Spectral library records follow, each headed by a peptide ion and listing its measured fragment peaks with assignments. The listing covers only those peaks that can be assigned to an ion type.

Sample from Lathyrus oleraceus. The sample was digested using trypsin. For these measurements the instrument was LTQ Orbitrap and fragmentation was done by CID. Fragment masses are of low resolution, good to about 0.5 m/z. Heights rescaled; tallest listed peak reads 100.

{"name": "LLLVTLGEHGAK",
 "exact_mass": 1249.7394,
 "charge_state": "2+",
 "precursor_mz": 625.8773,
 "mz_values": [227.1,406.8,598.4,710.3,711.3,812.4,813.4,911.5,1024.4],
 "intensity_values": [25.1,23.5,98.6,19.0,24.4,100.0,45.0,29.4,22.2],
 "assignment": ["b2","y8++","y6","b7","y7","y8","y8 iso1","y9","y10"]}
Est. probability: 99%

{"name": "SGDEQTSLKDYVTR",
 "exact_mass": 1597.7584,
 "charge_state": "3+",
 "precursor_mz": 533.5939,
 "mz_values": [242.0,260.1,276.1,375.3,389.2,448.0,491.5,597.2,606.0,653.4,654.3,661.6,670.6,719.1,728.1,756.6,818.3],
 "intensity_values": [2.4,5.7,2.5,8.2,2.4,3.6,12.7,10.5,22.6,12.4,4.0,12.0,43.8,9.8,100.0,27.2,2.1],
 "assignment": ["b3-H2O","b3","y2","y3","b4","y7++","y8++","y10-H2O++ or y10-NH3++","y10++","y5","y5 iso1","y11-H2O++","y11++","y12-H2O++","y12++","y13++","b8"]}
Est. probability: 99%

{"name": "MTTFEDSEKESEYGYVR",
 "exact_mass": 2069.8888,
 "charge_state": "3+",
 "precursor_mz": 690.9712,
 "mz_values": [437.3,494.2,495.3,607.9,643.5,657.3,658.4,731.5,786.5,789.3,795.8,869.6,873.3,920.1,970.7],
 "intensity_values": [8.7,31.5,6.8,61.0,9.1,38.2,12.9,12.7,7.8,8.6,12.3,33.3,8.8,100.0,39.0],
 "assignment": ["y3","y4","y4 iso1","y15-H2O+++","b11++","y5","y5 iso1","y12++","y6","b13++","y13++","y14++","y7","y15++","y16++"]}
Est. probability: 99%

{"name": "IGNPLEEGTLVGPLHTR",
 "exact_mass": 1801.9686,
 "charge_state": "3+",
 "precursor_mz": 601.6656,
 "mz_values": [285.1,545.3,590.6,623.4,654.8,680.5,681.4,711.6,735.3,760.2,779.4,817.2,845.7],
 "intensity_values": [4.9,33.0,11.2,9.2,6.6,14.7,6.5,9.7,8.1,100.0,5.6,20.1,31.6],
 "assignment": ["b3","y15+++","y11++","y5","y12++","y6","y6 iso1","y13++","b7-H2O","y14++","y7","y15++","y16++"]}
Est. probability: 99%

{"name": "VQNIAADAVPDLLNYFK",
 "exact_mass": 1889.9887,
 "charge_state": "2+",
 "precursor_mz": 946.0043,
 "mz_values": [526.3,571.3,783.3,797.5,865.5,866.5,882.4,883.4,912.5,1009.4,1010.5,1108.5,1109.5,1294.5,1295.5,1320.6,1365.6,1366.5,1436.6,1437.7],
 "intensity_values": [2.4,4.3,5.6,3.1,14.8,3.7,43.4,12.2,2.3,100.0,34.4,17.9,6.4,9.8,5.3,3.0,6.0,4.7,9.3,3.0],
 "assignment": ["b5","y4","b8","y6","b9-NH3","b9-NH3 iso1","b9","b9 iso1","y7","y8","y8 iso1","y9","y9 iso1","y11","y11 iso1","b13","y12","y12 iso1","y13","y13 iso1"]}
Est. probability: 99%